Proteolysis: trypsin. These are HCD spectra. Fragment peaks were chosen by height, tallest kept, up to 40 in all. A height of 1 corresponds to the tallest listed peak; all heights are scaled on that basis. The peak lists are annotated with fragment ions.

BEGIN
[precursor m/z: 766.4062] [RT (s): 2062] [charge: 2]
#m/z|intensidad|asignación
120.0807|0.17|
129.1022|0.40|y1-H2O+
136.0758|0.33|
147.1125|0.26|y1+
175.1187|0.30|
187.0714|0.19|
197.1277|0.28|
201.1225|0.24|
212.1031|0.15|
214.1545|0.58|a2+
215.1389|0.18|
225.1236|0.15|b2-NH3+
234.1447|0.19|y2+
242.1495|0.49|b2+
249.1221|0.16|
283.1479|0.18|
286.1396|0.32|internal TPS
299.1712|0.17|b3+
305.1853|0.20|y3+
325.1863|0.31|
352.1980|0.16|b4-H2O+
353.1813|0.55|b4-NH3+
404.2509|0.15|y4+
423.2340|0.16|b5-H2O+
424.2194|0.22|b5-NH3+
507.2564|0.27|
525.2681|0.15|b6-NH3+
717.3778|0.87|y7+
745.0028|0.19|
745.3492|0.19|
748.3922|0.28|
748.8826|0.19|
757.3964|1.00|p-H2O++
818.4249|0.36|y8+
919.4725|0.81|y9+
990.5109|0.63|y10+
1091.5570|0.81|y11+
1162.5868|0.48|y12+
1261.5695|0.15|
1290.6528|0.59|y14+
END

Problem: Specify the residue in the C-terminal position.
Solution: Lysine, symbol K.

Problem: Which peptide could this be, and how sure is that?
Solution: QLGAATATTPSEVASK
Probability correct: 99%

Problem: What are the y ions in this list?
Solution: y1, y2, y3, y4, y7, y8, y9, y10, y11, y12 and y14.